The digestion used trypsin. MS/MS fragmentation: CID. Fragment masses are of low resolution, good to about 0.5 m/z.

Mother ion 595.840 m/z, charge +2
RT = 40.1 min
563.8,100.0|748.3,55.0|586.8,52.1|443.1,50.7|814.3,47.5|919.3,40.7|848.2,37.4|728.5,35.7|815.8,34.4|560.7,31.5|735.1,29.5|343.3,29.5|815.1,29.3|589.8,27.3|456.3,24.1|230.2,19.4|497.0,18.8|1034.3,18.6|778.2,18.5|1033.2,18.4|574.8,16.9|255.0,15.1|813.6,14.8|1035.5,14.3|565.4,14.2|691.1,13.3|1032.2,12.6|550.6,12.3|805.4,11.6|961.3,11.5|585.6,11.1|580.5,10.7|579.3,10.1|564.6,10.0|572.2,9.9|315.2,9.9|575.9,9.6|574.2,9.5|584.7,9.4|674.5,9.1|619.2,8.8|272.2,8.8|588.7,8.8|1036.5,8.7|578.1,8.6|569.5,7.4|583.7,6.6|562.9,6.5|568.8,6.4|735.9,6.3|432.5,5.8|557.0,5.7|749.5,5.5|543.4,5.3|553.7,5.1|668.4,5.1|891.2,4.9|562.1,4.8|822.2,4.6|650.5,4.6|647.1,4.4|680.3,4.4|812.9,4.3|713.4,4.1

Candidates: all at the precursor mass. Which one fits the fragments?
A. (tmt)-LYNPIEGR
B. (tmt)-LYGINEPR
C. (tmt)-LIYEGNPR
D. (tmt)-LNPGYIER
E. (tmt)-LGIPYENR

Answer C: (tmt)-LIYEGNPR. The number of matched b and y ions is 2 for A, 5 for B, 11 for C, 3 for D and 2 for E.

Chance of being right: 99%
Peak labels: 748.3 is b4; 586.8 is precursor-18^2; 443.1 is y4; 919.3 is b6; 848.2 is y7; 735.1 is y6; 343.3 is b1; 456.3 is b2; 255.0 is y2-17; 805.4 is b5; 572.2 is y5; 315.2 is a1; 619.2 is b3; 272.2 is y2; 735.9 is y6 iso1; 749.5 is b4 iso1